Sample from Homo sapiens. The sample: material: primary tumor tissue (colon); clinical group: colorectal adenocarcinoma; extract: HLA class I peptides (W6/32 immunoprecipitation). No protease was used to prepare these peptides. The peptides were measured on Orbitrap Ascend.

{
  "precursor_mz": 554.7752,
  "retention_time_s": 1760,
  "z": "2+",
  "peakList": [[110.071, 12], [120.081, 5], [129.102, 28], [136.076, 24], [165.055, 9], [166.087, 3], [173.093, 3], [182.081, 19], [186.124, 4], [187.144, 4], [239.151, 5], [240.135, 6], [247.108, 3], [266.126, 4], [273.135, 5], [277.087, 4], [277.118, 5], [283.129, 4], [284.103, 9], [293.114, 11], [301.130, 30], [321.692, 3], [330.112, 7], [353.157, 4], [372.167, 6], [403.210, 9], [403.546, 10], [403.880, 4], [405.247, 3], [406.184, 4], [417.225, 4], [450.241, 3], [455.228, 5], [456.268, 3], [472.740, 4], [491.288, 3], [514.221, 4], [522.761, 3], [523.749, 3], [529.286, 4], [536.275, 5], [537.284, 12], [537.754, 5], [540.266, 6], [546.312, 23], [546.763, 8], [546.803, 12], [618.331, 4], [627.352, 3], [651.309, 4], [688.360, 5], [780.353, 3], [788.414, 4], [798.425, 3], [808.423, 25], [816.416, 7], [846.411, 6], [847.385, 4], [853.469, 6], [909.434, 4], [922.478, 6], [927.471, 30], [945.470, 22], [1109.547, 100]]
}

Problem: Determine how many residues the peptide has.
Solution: Its length is 9 residues.

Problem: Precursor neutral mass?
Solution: Evaluating 2 × (m/z − 1.00728) gives 1107.536 Da.

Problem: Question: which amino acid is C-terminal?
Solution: Tyrosine, i.e. Y.

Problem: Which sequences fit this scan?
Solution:
1) YHAKVQAEY (0.99)

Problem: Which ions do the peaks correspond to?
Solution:
110.071 → imm H
136.076 → imm Y
182.081 → y1
273.135 → a2
293.114 → y2-H2O
301.130 → b2
372.167 → b3
455.228 → b8-H2O++
798.425 → b7
808.423 → y7
927.471 → b8
945.470 → y8

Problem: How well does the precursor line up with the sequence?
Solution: Theoretical m/z 554.7747; mass error +0.8 ppm.

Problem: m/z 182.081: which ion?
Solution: That peak, m/z 182.081, is y1: the last residue (Y), charge 1+.

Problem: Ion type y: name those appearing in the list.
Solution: y1, y7 and y8.

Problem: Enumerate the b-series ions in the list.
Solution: b2, b3, b7 and b8.